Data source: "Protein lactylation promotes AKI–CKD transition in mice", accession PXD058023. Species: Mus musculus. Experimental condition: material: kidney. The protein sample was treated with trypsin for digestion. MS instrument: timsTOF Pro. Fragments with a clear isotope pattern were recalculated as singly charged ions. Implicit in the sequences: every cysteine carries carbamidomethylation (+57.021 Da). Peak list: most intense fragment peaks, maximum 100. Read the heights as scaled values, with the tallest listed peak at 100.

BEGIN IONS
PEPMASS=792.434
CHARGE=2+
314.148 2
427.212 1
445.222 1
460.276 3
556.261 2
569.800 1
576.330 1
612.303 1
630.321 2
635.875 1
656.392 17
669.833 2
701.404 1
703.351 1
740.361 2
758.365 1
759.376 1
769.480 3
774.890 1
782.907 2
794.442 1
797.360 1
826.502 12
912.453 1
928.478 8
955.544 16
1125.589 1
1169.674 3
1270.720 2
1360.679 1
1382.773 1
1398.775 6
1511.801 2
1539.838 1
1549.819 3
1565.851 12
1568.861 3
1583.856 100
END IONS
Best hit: ANQTK(+86.04)EGLPVALEK
How sure: probable, 90%
Formula: C69H118N18O24
Monoisotopic mass: 1582.8566 Da
Protein match: RNA transcription, translation and transport factor protein (RTRAF, Q9CQE8)
Residues: 172-185
Species: Mus musculus
Measured neutral mass: 1582.853 Da
Order not fixed by the main ion series: A1-N2, P9-V10, A11-K14
Ions assigned: 1583.856 parent | 656.392 y6 | 955.544 y9 | 826.502 y8 | 928.478 b8 | 1398.775 y12 | 769.480 y7 | 460.276 y4 | 1169.674 y10 | 740.361 b6-18 | 1270.720 y11 | 314.148 b3 | 576.330 y10-18^2+ | 612.303 b5-17 | 758.365 b6